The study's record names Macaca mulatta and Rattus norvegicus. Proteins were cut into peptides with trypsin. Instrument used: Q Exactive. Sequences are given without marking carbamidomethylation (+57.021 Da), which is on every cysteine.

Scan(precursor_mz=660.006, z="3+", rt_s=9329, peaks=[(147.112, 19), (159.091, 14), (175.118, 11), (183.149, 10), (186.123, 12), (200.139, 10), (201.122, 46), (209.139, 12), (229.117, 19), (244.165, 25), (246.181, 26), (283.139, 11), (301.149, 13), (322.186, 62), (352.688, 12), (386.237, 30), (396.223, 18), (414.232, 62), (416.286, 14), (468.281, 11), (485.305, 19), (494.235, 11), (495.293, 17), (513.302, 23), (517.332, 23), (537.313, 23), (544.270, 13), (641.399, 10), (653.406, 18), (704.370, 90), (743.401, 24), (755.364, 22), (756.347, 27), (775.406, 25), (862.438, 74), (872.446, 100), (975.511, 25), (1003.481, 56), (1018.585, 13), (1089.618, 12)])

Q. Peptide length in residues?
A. 18 residues in total.

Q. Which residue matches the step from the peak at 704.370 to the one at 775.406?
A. The gap equals 71.036 and corresponds to alanine (A), which has a residue mass of 71.037.

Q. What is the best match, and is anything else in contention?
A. SRVDLTAEMISAPLGDFR
Conf.: 99%

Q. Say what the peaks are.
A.
y1	175.118
internal IS	201.122
internal DL	229.117
y2	322.186
y6(2+)	352.688
y4	494.235
y6	704.370
b7	743.401
y7	775.406
y8	862.438
b8	872.446
b9	1003.481

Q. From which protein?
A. CDC42 effector protein 4 (CDC42EP4, F7F354, Macaca mulatta), residues 18 to 35.

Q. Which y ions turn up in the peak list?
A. y1, y2, y4, y6, y7 and y8.

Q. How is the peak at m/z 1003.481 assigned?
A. That peak, m/z 1003.481, is b9: the first 9 residues (SRVDLTAEM), charge 1+.

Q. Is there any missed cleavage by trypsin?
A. Number missed: 1, directly after R2.